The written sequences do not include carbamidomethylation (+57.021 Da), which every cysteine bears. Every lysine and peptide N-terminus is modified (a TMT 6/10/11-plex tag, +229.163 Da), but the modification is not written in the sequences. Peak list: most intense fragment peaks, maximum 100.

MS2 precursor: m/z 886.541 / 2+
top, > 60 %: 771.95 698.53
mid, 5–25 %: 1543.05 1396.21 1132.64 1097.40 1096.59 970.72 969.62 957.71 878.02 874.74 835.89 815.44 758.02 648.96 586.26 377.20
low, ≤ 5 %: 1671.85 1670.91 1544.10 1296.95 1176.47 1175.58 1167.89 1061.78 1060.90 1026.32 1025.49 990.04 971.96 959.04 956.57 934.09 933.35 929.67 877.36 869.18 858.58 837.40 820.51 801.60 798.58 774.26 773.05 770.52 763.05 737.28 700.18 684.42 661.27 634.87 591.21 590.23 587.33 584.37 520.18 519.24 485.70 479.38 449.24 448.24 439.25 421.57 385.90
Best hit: KTIGVPLEVFPN
Assignment confidence: 0.99
Could also be: -
Calculated monoisotopic mass: 1771.0650 Da; Share of listed intensity explained: 58%; Backbone bonds with an ion: 6 of 11; Protein match: NAD(P) transhydrogenase, mitochondrial (PAPYR_8461, B0F474); Measured neutral mass: 1771.067 Da; Stretches of unproven order: K1-I3, G4-V5, P6-L7, P11-N12
Annotation: 377.20 y3; 648.96 b8++; 698.53 b9++; 771.95 b10++; 798.58 y7-NH3; 801.60 b3; 815.44 y7; 957.71 b5; 1167.89 b7; 1296.95 b8; 1543.05 b10; 1544.10 b10 isotope

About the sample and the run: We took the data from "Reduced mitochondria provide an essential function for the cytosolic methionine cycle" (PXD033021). The sample was taken from Paratrimastix pyriformis. Digestion enzyme: trypsin. MS/MS on Orbitrap Fusion, fragmentation by CID. Fragment masses are of low resolution, good to about 0.5 m/z.